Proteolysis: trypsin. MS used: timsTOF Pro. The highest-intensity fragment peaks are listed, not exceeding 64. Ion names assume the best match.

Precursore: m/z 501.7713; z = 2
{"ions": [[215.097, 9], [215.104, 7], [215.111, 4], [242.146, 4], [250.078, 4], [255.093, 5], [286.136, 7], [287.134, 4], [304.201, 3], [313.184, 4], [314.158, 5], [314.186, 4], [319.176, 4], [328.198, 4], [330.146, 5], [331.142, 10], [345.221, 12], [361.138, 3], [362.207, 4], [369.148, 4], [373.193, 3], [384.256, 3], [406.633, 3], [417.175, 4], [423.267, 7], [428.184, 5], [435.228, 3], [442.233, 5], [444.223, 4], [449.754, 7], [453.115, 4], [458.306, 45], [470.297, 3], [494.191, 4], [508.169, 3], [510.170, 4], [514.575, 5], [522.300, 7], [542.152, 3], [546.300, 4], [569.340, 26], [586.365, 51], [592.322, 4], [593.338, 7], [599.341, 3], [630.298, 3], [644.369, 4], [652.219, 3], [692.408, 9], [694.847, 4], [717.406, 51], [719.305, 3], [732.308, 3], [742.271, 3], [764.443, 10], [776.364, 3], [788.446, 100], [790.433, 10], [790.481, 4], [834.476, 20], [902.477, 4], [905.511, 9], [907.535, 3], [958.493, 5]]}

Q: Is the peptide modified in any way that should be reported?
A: No.

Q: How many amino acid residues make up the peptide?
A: Residues: 9.

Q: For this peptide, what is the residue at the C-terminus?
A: R (arginine).

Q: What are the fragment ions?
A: y3 345.221; y4 458.306; y5 586.365; y6 717.406; y7 788.446; b2 215.104; b3 286.136; b4 417.175; y2-NH3 215.111; y3-NH3 328.198; y5-NH3 569.340; internal-AMQ 331.142; internal-AMQL 444.223

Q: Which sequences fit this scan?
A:
- DVAMQLLGR, probability 0.99

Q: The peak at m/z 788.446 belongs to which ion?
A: m/z 788.446: y7, the last 7 residues (AMQLLGR), charge 1+.

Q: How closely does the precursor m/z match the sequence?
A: Using the theoretical m/z of 501.7737, one obtains an error of -4.7 ppm.

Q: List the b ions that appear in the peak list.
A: b2, b3 and b4.

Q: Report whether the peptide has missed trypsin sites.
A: No site was missed.